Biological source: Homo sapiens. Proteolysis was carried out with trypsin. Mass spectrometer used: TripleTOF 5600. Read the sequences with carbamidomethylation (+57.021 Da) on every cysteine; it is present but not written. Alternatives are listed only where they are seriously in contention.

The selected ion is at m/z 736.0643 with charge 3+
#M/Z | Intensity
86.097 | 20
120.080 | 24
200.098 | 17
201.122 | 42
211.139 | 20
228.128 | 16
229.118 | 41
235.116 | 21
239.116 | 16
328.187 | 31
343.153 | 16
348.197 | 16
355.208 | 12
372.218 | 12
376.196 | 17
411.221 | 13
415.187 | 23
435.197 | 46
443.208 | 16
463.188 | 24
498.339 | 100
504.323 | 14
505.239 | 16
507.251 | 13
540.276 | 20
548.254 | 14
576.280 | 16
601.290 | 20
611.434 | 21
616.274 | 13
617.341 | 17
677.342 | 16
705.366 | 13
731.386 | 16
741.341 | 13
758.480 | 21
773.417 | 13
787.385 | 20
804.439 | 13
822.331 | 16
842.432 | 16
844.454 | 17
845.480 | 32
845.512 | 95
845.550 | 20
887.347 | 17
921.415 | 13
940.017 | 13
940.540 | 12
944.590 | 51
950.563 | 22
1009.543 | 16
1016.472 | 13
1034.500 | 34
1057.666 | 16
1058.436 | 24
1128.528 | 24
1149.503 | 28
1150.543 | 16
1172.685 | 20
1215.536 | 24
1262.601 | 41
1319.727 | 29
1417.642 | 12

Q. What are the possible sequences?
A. DIVTESNKFDLVSFIPLLR (prob. 0.99)

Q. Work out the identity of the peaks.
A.
* 498.339 = y4
* 845.512 = y7
* 944.590 = y8
* 201.122 = a2
* 229.118 = b2
* 1262.601 = b11
* 1034.500 = b9
* 328.187 = b3
* 120.080 = F immonium
* 758.480 = y6
* 611.434 = y5
* 1172.685 = y10
* 86.097 = L/I immonium
* 540.276 = b5-H2O
* 1057.666 = y9
* 505.239 = int. NKFD
* 741.341 = b7-H2O
* 411.221 = b4-H2O
* 940.017 = y16++

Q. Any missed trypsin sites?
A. No cut occurred after K8, so the count is 1.

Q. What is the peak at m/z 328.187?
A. m/z 328.187 is due to b3, that is, the first 3 residues (DIV), charge 1+.